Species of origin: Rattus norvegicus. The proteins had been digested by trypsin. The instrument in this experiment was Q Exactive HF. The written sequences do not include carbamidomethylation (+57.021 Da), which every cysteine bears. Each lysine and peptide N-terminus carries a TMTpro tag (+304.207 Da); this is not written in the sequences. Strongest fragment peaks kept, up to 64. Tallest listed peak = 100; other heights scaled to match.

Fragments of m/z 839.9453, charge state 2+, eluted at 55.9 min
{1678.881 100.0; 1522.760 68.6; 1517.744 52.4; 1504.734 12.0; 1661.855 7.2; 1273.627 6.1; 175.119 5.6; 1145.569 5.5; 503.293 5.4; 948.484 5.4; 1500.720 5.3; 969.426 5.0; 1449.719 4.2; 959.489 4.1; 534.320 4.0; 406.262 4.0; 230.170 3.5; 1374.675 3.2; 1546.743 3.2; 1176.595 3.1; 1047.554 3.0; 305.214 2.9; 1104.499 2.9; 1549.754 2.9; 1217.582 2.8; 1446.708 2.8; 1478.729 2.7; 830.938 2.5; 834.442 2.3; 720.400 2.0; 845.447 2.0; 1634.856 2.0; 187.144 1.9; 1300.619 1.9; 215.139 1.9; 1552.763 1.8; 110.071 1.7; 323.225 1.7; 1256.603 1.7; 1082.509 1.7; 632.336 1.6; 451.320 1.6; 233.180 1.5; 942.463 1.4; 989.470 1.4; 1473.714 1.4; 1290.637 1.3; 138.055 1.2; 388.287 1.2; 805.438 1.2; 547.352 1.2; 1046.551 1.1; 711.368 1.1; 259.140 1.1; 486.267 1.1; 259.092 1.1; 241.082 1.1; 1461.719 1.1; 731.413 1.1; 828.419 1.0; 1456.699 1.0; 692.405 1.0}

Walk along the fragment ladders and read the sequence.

The precursor at m/z 839.9453 with charge 2+ has a neutral mass of 1677.876 Da.

y series from the C-terminal end, starting value H2O + H+ (19.018):
y1 175.119: +156.101 = R
y? 503.293: +328.174 = a gap, not read here
y? 632.336: +129.043 = E
y? 845.447: +213.111 = a gap consistent with G + R, or N + V
y? 959.489: +114.042 = N
y? 1145.569: +186.080 = W
y? 1273.627: +128.058 = Q
How far from the last y ion to MH+? 405.26 = T with the terminal +304.21

b ladder from the N-terminus, baseline proton = 1.007:
b1 406.262: +405.255 = T with the terminal +304.21
b2 534.320: +128.058 = Q
b3 720.400: +186.080 = W
b4 834.442: +114.042 = N
b5 948.484: +114.042 = N
b6 1047.554: +99.070 = V
b7 1176.595: +129.041 = E
b8 1290.637: +114.042 = N
From: last b ion; to: whole peptide (MH+ - H2O); difference: 370.24 = a gap, not read here

Given the precursor mass, the b ion at 1290.637 and the y ion at 175.119 break bonds that are 214.13 apart: a gap consistent with L/I + T

Result: TQWNNVEN<214.13>R, incomplete where a mass is shown.

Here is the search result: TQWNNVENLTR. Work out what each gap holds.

214.13: LT, 214.132 by calculation
The peptide's calculated mass is 1677.876 Da.

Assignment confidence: high, 99%
Ions assigned:
1678.881 prec
1273.627 y10
175.119 y1
1145.569 y9
503.293 y4
948.484 b5
959.489 y8
534.320 b2
406.262 b1
1176.595 b7
1047.554 b6
305.214 intact tag
830.938 prec-18(2+)
834.442 b4
720.400 b3
845.447 y7
1256.603 y10-17
632.336 y5
942.463 y8-17
1290.637 b8
259.140 y2-17
486.267 y4-17
828.419 y7-17
692.405 a3